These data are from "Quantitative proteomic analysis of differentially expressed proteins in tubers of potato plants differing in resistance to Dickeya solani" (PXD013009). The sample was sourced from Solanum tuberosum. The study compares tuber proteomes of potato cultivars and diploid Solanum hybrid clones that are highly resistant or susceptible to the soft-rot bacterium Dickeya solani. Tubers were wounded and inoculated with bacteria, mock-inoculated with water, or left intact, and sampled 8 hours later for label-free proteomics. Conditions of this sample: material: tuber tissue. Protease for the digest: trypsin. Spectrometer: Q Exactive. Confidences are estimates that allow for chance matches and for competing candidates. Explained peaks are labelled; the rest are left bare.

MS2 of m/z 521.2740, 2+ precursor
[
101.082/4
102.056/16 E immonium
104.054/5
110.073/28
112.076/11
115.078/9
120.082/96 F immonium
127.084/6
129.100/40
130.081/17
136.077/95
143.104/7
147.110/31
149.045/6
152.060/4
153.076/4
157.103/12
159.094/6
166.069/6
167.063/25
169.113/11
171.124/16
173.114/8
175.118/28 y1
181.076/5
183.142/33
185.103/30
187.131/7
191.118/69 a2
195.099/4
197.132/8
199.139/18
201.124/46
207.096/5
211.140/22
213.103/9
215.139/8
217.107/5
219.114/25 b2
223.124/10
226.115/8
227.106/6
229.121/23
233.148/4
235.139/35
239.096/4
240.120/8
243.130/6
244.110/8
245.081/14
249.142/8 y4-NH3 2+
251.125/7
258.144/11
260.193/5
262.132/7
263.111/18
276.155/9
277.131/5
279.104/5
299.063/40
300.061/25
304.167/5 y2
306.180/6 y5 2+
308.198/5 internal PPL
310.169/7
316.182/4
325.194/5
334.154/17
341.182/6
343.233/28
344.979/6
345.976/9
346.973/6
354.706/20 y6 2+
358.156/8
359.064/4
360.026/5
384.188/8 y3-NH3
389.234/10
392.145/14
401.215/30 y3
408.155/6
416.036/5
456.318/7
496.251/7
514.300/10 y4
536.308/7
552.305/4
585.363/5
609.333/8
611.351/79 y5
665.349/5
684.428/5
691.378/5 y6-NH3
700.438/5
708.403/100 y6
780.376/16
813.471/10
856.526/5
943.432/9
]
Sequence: AFDPPLPER
Posterior probability: 0.99
Modifications: none; Molecular formula: C48H72N12O14; Error: +4.2 ppm; Explained intensity: 33%; Cleavages seen: 7 of 8; Precursor neutral mass: 1040.533 Da